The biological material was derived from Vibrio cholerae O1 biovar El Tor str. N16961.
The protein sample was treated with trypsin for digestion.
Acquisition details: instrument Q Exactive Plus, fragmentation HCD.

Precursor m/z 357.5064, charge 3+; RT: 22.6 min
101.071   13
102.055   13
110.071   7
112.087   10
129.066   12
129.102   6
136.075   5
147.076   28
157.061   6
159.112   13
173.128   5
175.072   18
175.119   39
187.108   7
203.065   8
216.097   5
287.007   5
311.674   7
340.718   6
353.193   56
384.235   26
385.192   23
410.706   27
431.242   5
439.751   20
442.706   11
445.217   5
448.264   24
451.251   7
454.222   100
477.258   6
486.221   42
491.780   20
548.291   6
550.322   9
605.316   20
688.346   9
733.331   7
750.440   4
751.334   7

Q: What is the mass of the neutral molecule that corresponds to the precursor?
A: In daltons, 1069.497, from (m/z − 1.00728) × 3.

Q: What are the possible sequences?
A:
1) VSDM(+15.99)GAYRR (99%)

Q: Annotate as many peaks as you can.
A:
mz,ion
112.09,immonium R-NH3
136.08,immonium Y
159.11,a2
175.12,y1
187.11,b2
311.67,y5 2+
353.19,y6-CH4SO 2+
385.19,y6 2+
410.71,y7-CH4SO 2+
442.71,y7 2+
454.22,y8-CH4SO 2+
477.26,y3-NH3
486.22,y8 2+
548.29,y4-NH3
605.32,y5-NH3

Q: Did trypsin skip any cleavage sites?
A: 1 (after R8).

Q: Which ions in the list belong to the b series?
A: b2.

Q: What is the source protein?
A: Leucine-responsive regulatory protein (VC_1904, Q9KQU4), residues 121 to 129.